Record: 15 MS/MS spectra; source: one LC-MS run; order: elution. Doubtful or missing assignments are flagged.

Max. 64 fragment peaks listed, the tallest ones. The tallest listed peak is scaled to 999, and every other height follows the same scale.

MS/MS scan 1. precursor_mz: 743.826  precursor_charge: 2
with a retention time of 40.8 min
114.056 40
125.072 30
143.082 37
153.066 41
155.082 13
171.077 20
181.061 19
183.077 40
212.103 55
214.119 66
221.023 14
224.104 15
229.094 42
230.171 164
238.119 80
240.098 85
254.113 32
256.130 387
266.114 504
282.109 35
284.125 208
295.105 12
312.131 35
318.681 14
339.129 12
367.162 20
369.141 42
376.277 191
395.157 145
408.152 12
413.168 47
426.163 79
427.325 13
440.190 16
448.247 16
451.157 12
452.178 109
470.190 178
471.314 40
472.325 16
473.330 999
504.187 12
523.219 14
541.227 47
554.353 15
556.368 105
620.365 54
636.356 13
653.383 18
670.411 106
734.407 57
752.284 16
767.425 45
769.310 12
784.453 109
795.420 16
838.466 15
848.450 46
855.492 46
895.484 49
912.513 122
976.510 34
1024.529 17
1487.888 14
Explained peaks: 376.277 -> y1; 473.330 -> y2; 620.365 -> y3; 734.407 -> y4; 848.450 -> y5; 976.510 -> y7; 114.056 -> b1; 556.368 -> y3-CH4SO; 670.411 -> y4-CH4SO; 784.453 -> y5-CH4SO; 855.492 -> y6-CH4SO; 912.513 -> y7-CH4SO; 183.077 -> b2-H2O; 284.125 -> b3-H3PO4; 413.168 -> b4-H3PO4; 470.190 -> b5-H3PO4; 541.227 -> b6-H3PO4; 769.310 -> b8-H3PO4; 230.171 -> whole tag
Candidates:
1) [Acetyl]-AST[Phospho]EGANNM[Oxidation]PK[TMT6plex] (0.50)
2) [Acetyl]-AS[Phospho]TEGANNM[Oxidation]PK[TMT6plex] (0.45)
From protein: Excitatory amino acid transporter 2 (Slc1a2, P43006)

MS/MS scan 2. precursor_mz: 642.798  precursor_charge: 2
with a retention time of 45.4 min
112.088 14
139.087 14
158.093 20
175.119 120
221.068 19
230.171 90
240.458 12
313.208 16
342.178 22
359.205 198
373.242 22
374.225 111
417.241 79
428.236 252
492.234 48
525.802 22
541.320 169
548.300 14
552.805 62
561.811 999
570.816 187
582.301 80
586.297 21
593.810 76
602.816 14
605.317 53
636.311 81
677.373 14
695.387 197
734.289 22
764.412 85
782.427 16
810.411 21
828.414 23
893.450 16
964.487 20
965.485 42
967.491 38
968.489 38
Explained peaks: 175.119 -> y1; 359.205 -> y3; 492.234 -> b2; 605.317 -> b3; 158.093 -> y1-NH3; 342.178 -> y3-NH3; 582.301 -> y6-H3PO4; 695.387 -> y7-H3PO4; 810.411 -> y8-H3PO4; 428.236 -> b2-CH4SO; 541.320 -> b3-CH4SO; 828.414 -> b6-H3PO4; 593.810 -> prec-H3PO4++; 112.088 -> imm. R-NH3; 230.171 -> whole tag
Candidates:
1) [TMT6plex]-M[Oxidation]DLPGS[Phospho]PSR (0.99)
Matched intensity: 41% | From protein: Tau-tubulin kinase 1 (Ttbk1, Q6PCN3)

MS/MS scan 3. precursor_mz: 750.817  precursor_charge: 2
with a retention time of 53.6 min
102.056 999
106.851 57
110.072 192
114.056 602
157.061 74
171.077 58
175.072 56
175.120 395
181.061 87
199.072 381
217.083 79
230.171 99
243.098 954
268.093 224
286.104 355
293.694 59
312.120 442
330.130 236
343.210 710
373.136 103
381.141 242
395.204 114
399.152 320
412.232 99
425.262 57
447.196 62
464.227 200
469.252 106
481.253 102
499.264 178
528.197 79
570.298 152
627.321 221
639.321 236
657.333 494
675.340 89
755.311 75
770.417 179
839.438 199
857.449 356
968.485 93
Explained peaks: 175.120 -> y1; 343.210 -> y3; 755.311 -> y7; 114.056 -> b1; 243.098 -> b2; 330.130 -> b3; 412.232 -> y4-H3PO4; 499.264 -> y5-H3PO4; 570.298 -> y6-H3PO4; 657.333 -> y7-H3PO4; 770.417 -> y8-H3PO4; 857.449 -> y9-H3PO4; 312.120 -> b3-H2O; 399.152 -> b4-H2O; 528.197 -> b5-H2O; 157.061 -> int SS-H2O; 175.072 -> int SS; 199.072 -> int ES-H2O; 217.083 -> int ES; 102.056 -> imm. E
Candidates:
1) [Acetyl]-AESSESLSASS[Phospho]PAR (0.95)
Matched intensity: 70% | From protein: DNA replication licensing factor MCM2 (Mcm2, P97310)

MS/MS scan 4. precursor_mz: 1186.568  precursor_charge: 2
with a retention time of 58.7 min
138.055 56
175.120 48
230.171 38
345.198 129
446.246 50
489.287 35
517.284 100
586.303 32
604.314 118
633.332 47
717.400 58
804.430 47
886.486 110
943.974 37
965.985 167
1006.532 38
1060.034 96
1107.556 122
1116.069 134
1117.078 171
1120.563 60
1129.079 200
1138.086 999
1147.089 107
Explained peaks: 175.120 -> y1; 633.332 -> y6; 886.486 -> y8; 345.198 -> b1; 446.246 -> b2; 517.284 -> b3; 604.314 -> b4; 717.400 -> b5; 804.430 -> b6; 1006.532 -> b8; 586.303 -> b4-H2O; 489.287 -> a3; 230.171 -> whole tag
Candidates:
1) [TMT6plex]-DTASLSTTPSES[Phospho]PRAQATSR (0.65)
2) [TMT6plex]-DTASLSTTPS[Phospho]ESPRAQATSR (0.15)
3) [TMT6plex]-DTASLSTT[Phospho]PSESPRAQATSR (0.10)
From protein: Gephyrin (Gphn, Q8BUV3)

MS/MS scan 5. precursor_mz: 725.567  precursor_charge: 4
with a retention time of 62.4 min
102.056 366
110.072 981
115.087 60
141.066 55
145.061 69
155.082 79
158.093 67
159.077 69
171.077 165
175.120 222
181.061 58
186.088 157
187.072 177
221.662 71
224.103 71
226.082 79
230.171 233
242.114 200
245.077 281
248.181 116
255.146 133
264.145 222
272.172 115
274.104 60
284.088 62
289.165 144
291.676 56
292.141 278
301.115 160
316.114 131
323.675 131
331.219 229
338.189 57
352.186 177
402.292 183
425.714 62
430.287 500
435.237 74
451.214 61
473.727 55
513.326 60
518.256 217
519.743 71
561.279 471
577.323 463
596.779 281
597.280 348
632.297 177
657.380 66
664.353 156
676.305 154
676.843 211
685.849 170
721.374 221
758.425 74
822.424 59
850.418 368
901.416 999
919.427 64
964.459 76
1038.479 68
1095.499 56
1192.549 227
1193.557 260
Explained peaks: 175.120 -> y1; 272.172 -> y2; 435.237 -> y3; 331.219 -> b1; 430.287 -> b2; 577.323 -> b3; 664.353 -> b4; 721.374 -> b5; 850.418 -> b6; 964.459 -> b7; 158.093 -> y1-NH3; 255.146 -> y2-NH3; 561.279 -> y5-H3PO4; 676.305 -> y6-H3PO4; 901.416 -> y8-H3PO4; 451.214 -> y8-H3PO4++; 1038.479 -> y9-H3PO4; 519.743 -> y9-H3PO4++; 1095.499 -> y10-H3PO4; 1192.549 -> y11-H3PO4; 596.779 -> y11-H3PO4++; 632.297 -> y12-H3PO4++; 513.326 -> b3-CH4SO; 657.380 -> b5-CH4SO; 402.292 -> a2; 822.424 -> a6; 141.066 -> int AS-H2O; 145.061 -> int SG; 155.082 -> int PG; 159.077 -> int AS; 186.088 -> int NA; 187.072 -> int GE; 245.077 -> int DE; 274.104 -> int SGE; 292.141 -> int PGH; 301.115 -> int GEN; 316.114 -> int ADE; 102.056 -> imm. E; 110.072 -> imm. H; 230.171 -> whole tag; 597.280 -> y11-H3PO4++ 13C; 1193.557 -> y11-H3PO4 13C
Candidates:
1) [TMT6plex]-TVM[Oxidation]SGENADEASTAPGHPQDGS[Phospho]YPR (0.99)
Matched intensity: 79% | From protein: Potassium voltage-gated channel subfamily A member 1 (Kcna1, P16388)

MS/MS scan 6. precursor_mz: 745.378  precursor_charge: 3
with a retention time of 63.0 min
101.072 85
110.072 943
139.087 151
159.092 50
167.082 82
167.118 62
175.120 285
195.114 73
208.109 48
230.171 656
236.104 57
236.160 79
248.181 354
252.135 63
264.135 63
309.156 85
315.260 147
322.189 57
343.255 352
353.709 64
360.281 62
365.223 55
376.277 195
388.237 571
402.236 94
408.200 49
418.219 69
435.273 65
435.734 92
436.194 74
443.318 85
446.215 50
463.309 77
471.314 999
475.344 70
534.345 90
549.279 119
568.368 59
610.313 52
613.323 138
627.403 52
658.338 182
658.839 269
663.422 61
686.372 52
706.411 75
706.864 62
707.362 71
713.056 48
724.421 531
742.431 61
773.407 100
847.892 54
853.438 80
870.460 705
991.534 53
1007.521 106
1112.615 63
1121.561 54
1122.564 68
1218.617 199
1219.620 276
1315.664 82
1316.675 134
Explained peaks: 175.120 -> y1; 322.189 -> y2; 435.273 -> y3; 686.372 -> y5; 773.407 -> y6; 870.460 -> y7; 435.734 -> y7++; 1007.521 -> y8; 1121.561 -> y9; 1218.617 -> y10; 1315.664 -> y11; 658.338 -> y11++; 706.864 -> y12++; 343.255 -> b1; 471.314 -> b2; 568.368 -> b3; 853.438 -> y7-NH3; 724.421 -> b5-H3PO4; 315.260 -> a1; 443.318 -> a2; 167.118 -> int PP-CO; 195.114 -> int PP; 309.156 -> int PPN; 436.194 -> int NHPS; 446.215 -> int PPNH; 549.279 -> int PSNHL; 101.072 -> imm. Q; 110.072 -> imm. H; 230.171 -> whole tag; 658.839 -> y11++ 13C; 707.362 -> y12++ 13C; 1122.564 -> y9 13C; 1219.620 -> y10 13C
Candidates:
1) [TMT6plex]-IQPSS[Phospho]PPPNHPSNHLFR (0.75)
2) [TMT6plex]-IQPS[Phospho]SPPPNHPSNHLFR (0.25)
From protein: Serine/threonine-protein kinase SIK3 (Sik3, Q6P4S6)

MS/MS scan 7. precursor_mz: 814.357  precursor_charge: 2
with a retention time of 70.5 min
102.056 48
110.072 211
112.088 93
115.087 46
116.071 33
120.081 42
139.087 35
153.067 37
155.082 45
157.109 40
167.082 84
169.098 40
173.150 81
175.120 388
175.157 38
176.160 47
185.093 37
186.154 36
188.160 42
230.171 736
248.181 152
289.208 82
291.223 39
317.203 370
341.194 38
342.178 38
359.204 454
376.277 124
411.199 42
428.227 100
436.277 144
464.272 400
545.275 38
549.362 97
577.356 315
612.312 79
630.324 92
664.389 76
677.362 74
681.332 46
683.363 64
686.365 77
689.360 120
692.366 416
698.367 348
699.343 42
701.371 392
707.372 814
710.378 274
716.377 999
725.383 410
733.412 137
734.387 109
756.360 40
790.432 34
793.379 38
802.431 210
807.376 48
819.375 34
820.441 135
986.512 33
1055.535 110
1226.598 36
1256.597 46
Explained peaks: 175.120 -> y1; 359.204 -> y3; 317.203 -> b1; 464.272 -> b2; 577.356 -> b3; 664.389 -> b4; 157.109 -> y1-H2O; 341.194 -> y3-H2O; 342.178 -> y3-NH3; 428.227 -> y4-H3PO4; 612.312 -> y6-H3PO4; 699.343 -> y7-H3PO4; 733.412 -> b5-H3PO4; 820.441 -> b6-H3PO4; 289.208 -> a1; 436.277 -> a2; 549.362 -> a3; 112.088 -> imm. R-NH3; 120.081 -> imm. F; 230.171 -> whole tag
Candidates:
1) [TMT6plex]-SFISS[Phospho]SPSS[Phospho]PSR (0.90)
Matched intensity: 38% | From protein: Sorbin and SH3 domain-containing protein 2 (Sorbs2, Q3UTJ2)

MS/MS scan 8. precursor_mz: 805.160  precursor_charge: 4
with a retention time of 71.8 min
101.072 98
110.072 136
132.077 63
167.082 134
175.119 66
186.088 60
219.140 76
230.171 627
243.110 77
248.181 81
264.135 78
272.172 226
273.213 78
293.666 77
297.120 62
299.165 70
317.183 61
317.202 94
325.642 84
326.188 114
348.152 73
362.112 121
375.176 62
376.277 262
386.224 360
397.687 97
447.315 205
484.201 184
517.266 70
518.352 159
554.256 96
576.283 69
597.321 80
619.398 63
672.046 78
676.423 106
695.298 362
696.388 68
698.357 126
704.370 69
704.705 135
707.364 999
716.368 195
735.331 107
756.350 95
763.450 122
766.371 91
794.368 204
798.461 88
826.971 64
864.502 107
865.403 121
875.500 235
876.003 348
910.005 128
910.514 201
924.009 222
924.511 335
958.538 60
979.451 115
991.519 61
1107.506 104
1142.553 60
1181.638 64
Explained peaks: 376.277 -> y1; 447.315 -> y2; 518.352 -> y3; 619.398 -> y4; 676.423 -> y5; 763.450 -> y6; 864.502 -> y7; 1181.638 -> y10; 798.461 -> y12++; 826.971 -> y13++; 875.500 -> y14++; 704.370 -> y17+++; 317.202 -> b1; 484.201 -> b2; 695.298 -> b4; 794.368 -> b5; 865.403 -> b6; 979.451 -> b7; 1107.506 -> b8; 910.005 -> y15-H3PO4++; 958.538 -> y16-H3PO4++; 386.224 -> b2-H3PO4; 597.321 -> b4-H3PO4; 696.388 -> b5-H3PO4; 766.371 -> a5; 362.112 -> int PPS[Phospho]; 101.072 -> imm. Q; 230.171 -> whole tag; 704.705 -> y17+++ 13C; 876.003 -> y14++ 13C; 910.514 -> y15-H3PO4++ 13C
Candidates:
1) [TMT6plex]-SS[Phospho]PNVANQPPS[Phospho]PGGK[TMT6plex]GPYTSGTAAK[TMT6plex] (0.98)
Matched intensity: 54% | From protein: Afadin (Afdn, Q9QZQ1)

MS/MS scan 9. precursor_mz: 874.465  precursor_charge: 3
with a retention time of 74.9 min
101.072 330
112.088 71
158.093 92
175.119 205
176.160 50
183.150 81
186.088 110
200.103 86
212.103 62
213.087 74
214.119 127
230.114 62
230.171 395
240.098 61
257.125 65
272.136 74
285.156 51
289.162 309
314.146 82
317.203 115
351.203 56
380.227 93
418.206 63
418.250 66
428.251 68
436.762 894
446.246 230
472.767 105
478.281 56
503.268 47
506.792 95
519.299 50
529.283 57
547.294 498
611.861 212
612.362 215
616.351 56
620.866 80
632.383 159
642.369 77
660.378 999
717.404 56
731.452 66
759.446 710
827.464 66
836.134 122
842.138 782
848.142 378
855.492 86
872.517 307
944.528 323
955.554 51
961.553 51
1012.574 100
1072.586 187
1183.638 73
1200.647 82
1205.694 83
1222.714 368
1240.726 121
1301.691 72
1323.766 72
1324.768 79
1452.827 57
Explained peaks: 175.119 -> y1; 289.162 -> y2; 418.206 -> y3; 872.517 -> y5; 436.762 -> y5++; 317.203 -> b1; 446.246 -> b2; 547.294 -> b3; 660.378 -> b4; 759.446 -> b5; 944.528 -> b7; 1072.586 -> b8; 1200.647 -> b9; 1301.691 -> b10; 158.093 -> y1-NH3; 272.136 -> y2-NH3; 428.251 -> y5-NH3++; 955.554 -> y6-H3PO4; 478.281 -> y6-H3PO4++; 1012.574 -> y7-H3PO4; 506.792 -> y7-H3PO4++; 1222.714 -> y9-H3PO4; 611.861 -> y9-H3PO4++; 1323.766 -> y10-H3PO4; 529.283 -> b3-H2O; 642.369 -> b4-H2O; 418.250 -> a2; 519.299 -> a3; 632.383 -> a4; 731.452 -> a5; 186.088 -> int NA; 200.103 -> int AQ; 212.103 -> int QT-H2O; 214.119 -> int VN; 230.114 -> int QT; 257.125 -> int QQ; 285.156 -> int VNA; 314.146 -> int NAQ; 101.072 -> imm. Q; 112.088 -> imm. R-NH3; 230.171 -> whole tag; 612.362 -> y9-H3PO4++ 13C; 1324.768 -> y10-H3PO4 13C
Candidates:
1) [TMT6plex]-SETLVNAQQTPLGT[Phospho]PK[TMT6plex]ENR (0.99)
Matched intensity: 77% | From protein: Paralemmin-1 (Palm, Q9Z0P4)

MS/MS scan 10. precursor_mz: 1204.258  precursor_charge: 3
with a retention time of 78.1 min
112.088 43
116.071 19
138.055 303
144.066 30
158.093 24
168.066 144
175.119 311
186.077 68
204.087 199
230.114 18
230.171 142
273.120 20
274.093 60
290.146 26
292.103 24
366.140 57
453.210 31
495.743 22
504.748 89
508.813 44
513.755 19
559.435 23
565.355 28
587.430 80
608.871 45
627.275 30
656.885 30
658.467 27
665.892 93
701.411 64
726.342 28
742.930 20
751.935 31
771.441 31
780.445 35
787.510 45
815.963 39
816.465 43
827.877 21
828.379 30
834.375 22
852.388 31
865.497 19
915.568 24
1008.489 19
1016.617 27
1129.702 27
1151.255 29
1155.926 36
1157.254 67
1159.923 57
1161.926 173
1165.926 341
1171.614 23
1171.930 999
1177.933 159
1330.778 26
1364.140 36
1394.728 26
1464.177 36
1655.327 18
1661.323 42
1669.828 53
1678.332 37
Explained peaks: 175.119 -> y1; 290.146 -> y2; 453.210 -> y3; 627.275 -> y5; 726.342 -> y6; 587.430 -> b1; 658.467 -> b2; 787.510 -> b3; 915.568 -> b5; 1016.617 -> b6; 508.813 -> b6++; 1129.702 -> b7; 565.355 -> b7++; 608.871 -> b8++; 1330.778 -> b9; 665.892 -> b9++; 701.411 -> b10++; 751.935 -> b11++; 780.445 -> b12++; 815.963 -> b13++; 865.497 -> b14++; 158.093 -> y1-NH3; 273.120 -> y2-NH3; 852.388 -> y8-H3PO4; 1008.489 -> y9-H3PO4; 504.748 -> y9-H3PO4++; 827.877 -> y16-H3PO4++; 656.885 -> b9-H2O++; 742.930 -> b11-H2O++; 771.441 -> b12-H2O++; 1669.828 -> b30-H3PO4++; 559.435 -> a1; 230.114 -> int GAT; 112.088 -> imm. R-NH3; 230.171 -> whole tag; 816.465 -> b13++ 13C; 828.379 -> y16-H3PO4++ 13C
Candidates:
1) [TMT6plex]-K[TMT6plex]AEGATLSNATGAVESTSQAGDRGS[Phospho]VSSYDR (0.90)
Matched intensity: 36% | From protein: Protein kinase C and casein kinase substrate in neurons protein 1 (Pacsin1, Q61644)

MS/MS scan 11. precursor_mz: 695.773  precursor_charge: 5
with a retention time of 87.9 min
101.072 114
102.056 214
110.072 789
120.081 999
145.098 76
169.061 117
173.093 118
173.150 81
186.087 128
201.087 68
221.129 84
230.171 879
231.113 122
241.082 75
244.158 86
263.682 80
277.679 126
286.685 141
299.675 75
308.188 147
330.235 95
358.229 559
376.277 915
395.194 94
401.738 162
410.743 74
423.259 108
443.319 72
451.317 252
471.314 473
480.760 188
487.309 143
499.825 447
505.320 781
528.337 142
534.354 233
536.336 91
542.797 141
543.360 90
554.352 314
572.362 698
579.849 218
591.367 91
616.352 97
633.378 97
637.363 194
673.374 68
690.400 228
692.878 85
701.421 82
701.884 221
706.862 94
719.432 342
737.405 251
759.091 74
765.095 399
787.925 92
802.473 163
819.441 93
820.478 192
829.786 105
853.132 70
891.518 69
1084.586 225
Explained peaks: 376.277 -> y1; 505.320 -> y2; 633.378 -> y3; 690.400 -> y4; 819.441 -> y5; 1084.586 -> y8; 542.797 -> y8++; 358.229 -> b1; 471.314 -> b2; 572.362 -> b3; 719.432 -> b4; 820.478 -> b5; 891.518 -> b6; 487.309 -> y2-H2O; 244.158 -> y2-H2O++; 616.352 -> y3-NH3; 308.188 -> y3-H2O++; 673.374 -> y4-NH3; 554.352 -> b3-H2O; 701.421 -> b4-H2O; 802.473 -> b5-H2O; 330.235 -> a1; 443.319 -> a2; 145.098 -> int TA-CO; 173.093 -> int TA; 186.087 -> int GQ; 201.087 -> int AE; 395.194 -> int PPAE; 101.072 -> imm. Q; 102.056 -> imm. E; 120.081 -> imm. F; 230.171 -> whole tag
Candidates:
1) [TMT6plex]-QLTFTAEDSGK[TMT6plex]ESK[TMT6plex]T[Phospho]PPAEGQEK[TMT6plex] (0.50)
2) [TMT6plex]-QLTFTAEDS[Phospho]GK[TMT6plex]ESK[TMT6plex]TPPAEGQEK[TMT6plex] (0.30)
3) [TMT6plex]-QLTFTAEDSGK[TMT6plex]ES[Phospho]K[TMT6plex]TPPAEGQEK[TMT6plex] (0.15)
From protein: Translin-associated protein X (Tsnax, Q9QZE7)

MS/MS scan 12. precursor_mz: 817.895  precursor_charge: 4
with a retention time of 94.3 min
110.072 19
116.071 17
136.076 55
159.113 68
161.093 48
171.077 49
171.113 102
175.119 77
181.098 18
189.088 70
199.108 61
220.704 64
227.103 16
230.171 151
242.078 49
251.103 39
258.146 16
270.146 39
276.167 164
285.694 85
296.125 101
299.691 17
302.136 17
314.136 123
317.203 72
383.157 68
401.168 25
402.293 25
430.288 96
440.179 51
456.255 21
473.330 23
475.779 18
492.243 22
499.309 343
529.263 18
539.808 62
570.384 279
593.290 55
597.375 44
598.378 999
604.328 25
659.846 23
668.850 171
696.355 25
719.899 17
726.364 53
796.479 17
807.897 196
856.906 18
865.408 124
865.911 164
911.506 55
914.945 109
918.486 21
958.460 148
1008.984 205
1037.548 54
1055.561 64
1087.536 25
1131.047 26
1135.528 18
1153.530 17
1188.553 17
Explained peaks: 175.119 -> y1; 276.167 -> y2; 492.243 -> y4; 593.290 -> y5; 475.779 -> y6++; 539.808 -> y7++; 604.328 -> y8++; 668.850 -> y9++; 726.364 -> y10++; 807.897 -> y11++; 865.408 -> y12++; 914.945 -> y13++; 958.460 -> y14++; 1008.984 -> y15++; 317.203 -> b1; 430.288 -> b2; 696.355 -> b4; 1153.530 -> b9; 659.846 -> y9-H2O++; 499.309 -> b3-H3PO4; 598.378 -> b4-H3PO4; 796.479 -> b6-H3PO4; 911.506 -> b7-H3PO4; 1055.561 -> b9-H3PO4; 1135.528 -> b9-H2O; 402.293 -> a2; 161.093 -> int TS-CO; 171.077 -> int TS-H2O; 171.113 -> int PT-CO; 181.098 -> int PT-H2O; 189.088 -> int TS; 199.108 -> int PT; 258.146 -> int GVT; 296.125 -> int PTD-H2O; 302.136 -> int SVD; 314.136 -> int PTD; 401.168 -> int PTDS; 136.076 -> imm. Y; 230.171 -> whole tag; 865.911 -> y12++ 13C
Candidates:
1) [TMT6plex]-SLS[Phospho]VPTDSGVTSVDYDEEQK[TMT6plex]TSETR (0.99)
Matched intensity: 79% | From protein: NHS-like protein 2 (Nhsl2, B1AXH1)

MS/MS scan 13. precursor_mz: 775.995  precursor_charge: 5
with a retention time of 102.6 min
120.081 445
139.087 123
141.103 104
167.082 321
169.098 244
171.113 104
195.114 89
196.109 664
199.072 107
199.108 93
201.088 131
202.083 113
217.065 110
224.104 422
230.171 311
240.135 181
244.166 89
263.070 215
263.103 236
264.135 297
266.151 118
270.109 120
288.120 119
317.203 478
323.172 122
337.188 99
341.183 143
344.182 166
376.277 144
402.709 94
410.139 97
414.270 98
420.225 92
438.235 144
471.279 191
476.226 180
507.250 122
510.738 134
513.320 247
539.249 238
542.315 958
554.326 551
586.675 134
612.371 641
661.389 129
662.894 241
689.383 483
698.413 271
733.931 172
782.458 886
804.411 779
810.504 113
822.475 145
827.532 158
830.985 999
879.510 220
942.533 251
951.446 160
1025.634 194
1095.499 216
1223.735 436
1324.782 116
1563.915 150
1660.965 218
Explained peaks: 376.277 -> y1; 244.166 -> y4+++; 827.532 -> y5; 414.270 -> y5++; 1025.634 -> y7; 513.320 -> y7++; 1223.735 -> y9; 612.371 -> y9++; 1324.782 -> y10; 662.894 -> y10++; 698.413 -> y11++; 733.931 -> y12++; 1563.915 -> y13; 782.458 -> y13++; 1660.965 -> y14; 830.985 -> y14++; 554.326 -> y14+++; 879.510 -> y15++; 586.675 -> y15+++; 317.203 -> b1; 471.279 -> b3; 542.315 -> b4; 689.383 -> b5; 804.411 -> b6; 951.446 -> b7; 1095.499 -> b9; 810.504 -> y5-NH3; 822.475 -> y14-NH3++; 942.533 -> y17-H3PO4++; 661.389 -> a5; 141.103 -> int PA-CO; 169.098 -> int PA; 171.113 -> int TP-CO; 195.114 -> int PP; 199.108 -> int TP; 201.088 -> int AE; 202.083 -> int GGS; 240.135 -> int PAA; 263.070 -> int DM[Oxidation]; 263.103 -> int FD; 266.151 -> int PPA; 270.109 -> int AES-H2O; 288.120 -> int AES; 337.188 -> int PPAA; 341.183 -> int PAAT; 410.139 -> int FDM[Oxidation]; 438.235 -> int PPAAT; 120.081 -> imm. F; 230.171 -> whole tag
Candidates:
1) [TMT6plex]-SPGAFDM[Oxidation]SGVGGSLAESVGS[Phospho]PPPAATPTPTPPTRK[TMT6plex] (0.90)
2) [TMT6plex]-SPGAFDM[Oxidation]S[Phospho]GVGGSLAESVGSPPPAATPTPTPPTRK[TMT6plex] (0.05)
Matched intensity: 80% | From protein: Epsin-1 (Epn1, Q80VP1)

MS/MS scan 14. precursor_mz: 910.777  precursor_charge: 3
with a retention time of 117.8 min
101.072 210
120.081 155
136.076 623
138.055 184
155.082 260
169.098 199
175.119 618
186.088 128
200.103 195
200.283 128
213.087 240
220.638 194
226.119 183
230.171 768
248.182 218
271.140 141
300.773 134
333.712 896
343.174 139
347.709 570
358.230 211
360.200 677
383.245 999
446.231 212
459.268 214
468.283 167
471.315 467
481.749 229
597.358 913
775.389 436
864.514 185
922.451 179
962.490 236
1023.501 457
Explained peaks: 175.119 -> y1; 360.200 -> y3; 459.268 -> y4; 775.389 -> y7; 922.451 -> y8; 1023.501 -> y9; 358.230 -> b2; 471.315 -> b3; 962.490 -> b8; 343.174 -> y3-NH3; 597.358 -> b5-H3PO4; 864.514 -> b8-H3PO4; 186.088 -> int AN; 200.103 -> int AAG; 271.140 -> int AAAG; 101.072 -> imm. Q; 120.081 -> imm. F; 230.171 -> whole tag
Candidates:
1) [TMT6plex]-GALGS[Phospho]PVAAAGAAM[Oxidation]QETFGC[Carbamidomethyl]VVANR (0.90)
Matched intensity: 54% | From protein: Intracellular hyaluronan-binding protein 4 (Habp4, Q9JKS5)

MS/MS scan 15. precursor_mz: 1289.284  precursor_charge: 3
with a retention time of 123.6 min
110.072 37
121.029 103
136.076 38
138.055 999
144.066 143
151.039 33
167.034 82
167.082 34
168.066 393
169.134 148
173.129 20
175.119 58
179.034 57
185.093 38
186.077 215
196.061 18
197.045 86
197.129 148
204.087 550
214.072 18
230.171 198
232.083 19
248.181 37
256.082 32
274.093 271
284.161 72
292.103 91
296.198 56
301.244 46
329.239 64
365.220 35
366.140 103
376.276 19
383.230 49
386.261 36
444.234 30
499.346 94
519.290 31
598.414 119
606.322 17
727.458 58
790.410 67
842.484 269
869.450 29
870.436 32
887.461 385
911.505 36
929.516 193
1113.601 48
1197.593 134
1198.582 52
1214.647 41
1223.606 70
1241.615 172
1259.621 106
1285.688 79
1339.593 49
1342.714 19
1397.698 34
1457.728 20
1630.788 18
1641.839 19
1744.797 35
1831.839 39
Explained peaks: 175.119 -> y1; 519.290 -> y5; 606.322 -> y6; 790.410 -> y8; 887.461 -> y9; 444.234 -> y9++; 1339.593 -> y13; 329.239 -> b1; 386.261 -> b2; 499.346 -> b3; 598.414 -> b4; 727.458 -> b5; 842.484 -> b6; 929.516 -> b7; 1113.601 -> b9; 1214.647 -> b10; 1285.688 -> b11; 1342.714 -> b12; 1457.728 -> b13; 1744.797 -> b16; 1831.839 -> b17; 869.450 -> y9-H2O; 870.436 -> y9-NH3; 1241.615 -> y13-H3PO4; 1641.839 -> y17-H3PO4; 911.505 -> b7-H2O; 301.244 -> a1; 284.161 -> int SPV; 296.198 -> int PVV; 383.230 -> int SPVV; 230.171 -> whole tag
Candidates:
1) [TMT6plex]-VGLVEDSPSTAGDGDDSPVVSLTVPSTS[Phospho]PPSSSGLSR (0.55)
2) [TMT6plex]-VGLVEDSPSTAGDGDDSPVVSLTVPS[Phospho]TSPPSSSGLSR (0.30)
3) [TMT6plex]-VGLVEDSPSTAGDGDDSPVVSLTVPST[Phospho]SPPSSSGLSR (0.10)
From protein: Phosphofurin acidic cluster sorting protein 1 (Pacs1, Q8K212)

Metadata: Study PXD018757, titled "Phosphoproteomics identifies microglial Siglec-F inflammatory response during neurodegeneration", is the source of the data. This sample is of Mus musculus origin. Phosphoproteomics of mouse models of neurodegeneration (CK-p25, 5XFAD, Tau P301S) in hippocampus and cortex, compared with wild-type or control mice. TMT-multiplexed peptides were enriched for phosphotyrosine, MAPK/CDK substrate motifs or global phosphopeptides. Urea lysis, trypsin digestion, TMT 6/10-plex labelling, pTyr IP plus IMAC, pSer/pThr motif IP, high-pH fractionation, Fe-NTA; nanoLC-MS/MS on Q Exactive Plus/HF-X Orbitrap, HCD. Recorded for this sample: method: TMT labelled, phosphopeptide enrichment, LC-MS/MS. Enzyme: trypsin. Fragmentation was done with HCD.